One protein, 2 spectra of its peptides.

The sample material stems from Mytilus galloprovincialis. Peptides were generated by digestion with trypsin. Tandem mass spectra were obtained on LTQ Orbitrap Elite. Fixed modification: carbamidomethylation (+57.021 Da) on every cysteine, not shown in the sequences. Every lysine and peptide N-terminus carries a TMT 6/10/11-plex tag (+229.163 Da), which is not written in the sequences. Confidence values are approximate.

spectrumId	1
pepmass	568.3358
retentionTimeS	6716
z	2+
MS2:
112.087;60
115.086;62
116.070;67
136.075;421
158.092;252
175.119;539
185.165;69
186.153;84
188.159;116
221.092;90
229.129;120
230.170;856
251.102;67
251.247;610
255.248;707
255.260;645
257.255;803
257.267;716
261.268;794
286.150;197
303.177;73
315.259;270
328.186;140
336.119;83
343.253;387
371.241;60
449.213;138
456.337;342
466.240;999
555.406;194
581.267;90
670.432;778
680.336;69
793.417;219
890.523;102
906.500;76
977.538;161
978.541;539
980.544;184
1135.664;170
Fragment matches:
  112.087 immonium R-NH3
  136.075 immonium Y
  158.092 y1-NH3+
  175.119 y1+
  221.092 int. YG
  229.129 y2-NH3+
  230.170 whole tag
  286.150 y3-NH3+
  303.177 y3+
  315.259 a1+
  328.186 int. LVD
  336.119 int. DYG
  343.253 b1+
  449.213 y4-NH3+
  456.337 b2+
  466.240 y4+
  555.406 b3+
  581.267 y5+
  670.432 b4+
  680.336 y6+
  793.417 y7+
  890.523 b6+
  1135.664 p+
Possible identities: {"LLVDYGAR": "almost certain"}

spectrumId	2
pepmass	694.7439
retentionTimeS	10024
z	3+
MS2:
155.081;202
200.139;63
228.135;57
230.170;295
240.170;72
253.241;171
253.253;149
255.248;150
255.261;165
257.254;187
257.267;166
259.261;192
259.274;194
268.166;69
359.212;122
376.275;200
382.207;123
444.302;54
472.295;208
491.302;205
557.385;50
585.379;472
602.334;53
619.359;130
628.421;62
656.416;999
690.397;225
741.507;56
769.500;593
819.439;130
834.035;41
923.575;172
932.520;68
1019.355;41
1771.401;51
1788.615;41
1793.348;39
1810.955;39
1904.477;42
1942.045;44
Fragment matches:
  155.081 int. PG
  200.139 int. IN-CO
  228.135 int. IN
  230.170 whole tag
  268.166 int. LPG
  359.212 b1+
  376.275 y1+
  382.207 int. PGIN
  444.302 a2+
  472.295 b2+
  491.302 y2+
  557.385 a3+
  585.379 b3+
  602.334 y3-NH3+
  619.359 y3+
  628.421 a4+
  656.416 b4+
  690.397 y4+
  741.507 a5+
  769.500 b5+
  819.439 y5+
  923.575 b7+
  932.520 y6+
Possible identities: {"ELLALPGINLEAQDK": "almost certain"}

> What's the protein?
Ion transport domain-containing protein (MGAL_10B009015, A0A8B6GIP7).

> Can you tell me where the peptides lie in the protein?
ELLALPGINLEAQDK (290-304), LLVDYGAR (433-440).

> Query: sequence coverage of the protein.
The peptides cover 23 of the 1222 residues, i.e. 2%.